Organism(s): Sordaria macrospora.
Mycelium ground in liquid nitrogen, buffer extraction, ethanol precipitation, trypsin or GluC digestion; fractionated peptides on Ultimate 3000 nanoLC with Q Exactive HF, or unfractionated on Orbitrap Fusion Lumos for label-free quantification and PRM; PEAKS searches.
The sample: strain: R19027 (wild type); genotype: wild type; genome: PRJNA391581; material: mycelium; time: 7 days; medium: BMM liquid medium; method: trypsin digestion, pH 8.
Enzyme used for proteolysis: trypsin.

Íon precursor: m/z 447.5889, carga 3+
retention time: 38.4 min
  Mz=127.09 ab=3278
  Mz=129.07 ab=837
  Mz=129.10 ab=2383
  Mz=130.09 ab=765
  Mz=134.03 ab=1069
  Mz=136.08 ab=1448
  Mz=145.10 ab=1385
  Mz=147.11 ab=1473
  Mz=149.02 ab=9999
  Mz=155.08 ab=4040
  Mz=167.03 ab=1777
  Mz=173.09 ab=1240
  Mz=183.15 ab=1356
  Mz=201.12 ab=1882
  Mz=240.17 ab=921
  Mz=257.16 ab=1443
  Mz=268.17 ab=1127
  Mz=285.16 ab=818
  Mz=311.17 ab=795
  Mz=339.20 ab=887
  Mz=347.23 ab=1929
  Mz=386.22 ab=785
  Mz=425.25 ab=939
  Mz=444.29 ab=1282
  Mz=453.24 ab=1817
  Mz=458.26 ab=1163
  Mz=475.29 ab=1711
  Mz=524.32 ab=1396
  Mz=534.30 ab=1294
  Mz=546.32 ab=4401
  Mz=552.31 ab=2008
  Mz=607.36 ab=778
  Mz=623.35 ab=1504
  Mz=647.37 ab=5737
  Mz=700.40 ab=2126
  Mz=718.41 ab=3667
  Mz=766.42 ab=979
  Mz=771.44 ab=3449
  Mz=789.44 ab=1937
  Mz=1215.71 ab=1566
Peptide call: GPIAGGVAATAQSLK
Certainty: very high
Modified residues: none
Formula: C58H101N17O19
Explained intensity: 72%
Protein: SMP domain-containing protein (SMACR_03184, A0A8S9A5M4)
Ion assignments:
  Mz=127.09 ab=3278 assignment=a2
  Mz=129.07 ab=837 assignment=int. AG
  Mz=129.10 ab=2383 assignment=y1-H2O
  Mz=130.09 ab=765 assignment=y1-NH3
  Mz=134.03 ab=1069 assignment=?
  Mz=136.08 ab=1448 assignment=?
  Mz=145.10 ab=1385 assignment=int. AT-CO
  Mz=147.11 ab=1473 assignment=y1
  Mz=149.02 ab=9999 assignment=?
  Mz=155.08 ab=4040 assignment=b2
  Mz=167.03 ab=1777 assignment=?
  Mz=173.09 ab=1240 assignment=int. AT
  Mz=183.15 ab=1356 assignment=?
  Mz=201.12 ab=1882 assignment=int. SL
  Mz=240.17 ab=921 assignment=a3
  Mz=257.16 ab=1443 assignment=?
  Mz=268.17 ab=1127 assignment=b3
  Mz=285.16 ab=818 assignment=int. AGGV
  Mz=311.17 ab=795 assignment=?
  Mz=339.20 ab=887 assignment=b4
  Mz=347.23 ab=1929 assignment=y3
  Mz=386.22 ab=785 assignment=y8-H2O²⁺
  Mz=425.25 ab=939 assignment=a6
  Mz=444.29 ab=1282 assignment=?
  Mz=453.24 ab=1817 assignment=b6
  Mz=458.26 ab=1163 assignment=y4-NH3
  Mz=475.29 ab=1711 assignment=y4
  Mz=524.32 ab=1396 assignment=a7
  Mz=534.30 ab=1294 assignment=b7-H2O
  Mz=546.32 ab=4401 assignment=y5
  Mz=552.31 ab=2008 assignment=b7
  Mz=607.36 ab=778 assignment=?
  Mz=623.35 ab=1504 assignment=b8
  Mz=647.37 ab=5737 assignment=y6
  Mz=700.40 ab=2126 assignment=y7-H2O
  Mz=718.41 ab=3667 assignment=y7
  Mz=766.42 ab=979 assignment=?
  Mz=771.44 ab=3449 assignment=y8-H2O
  Mz=789.44 ab=1937 assignment=y8
  Mz=1215.71 ab=1566 assignment=?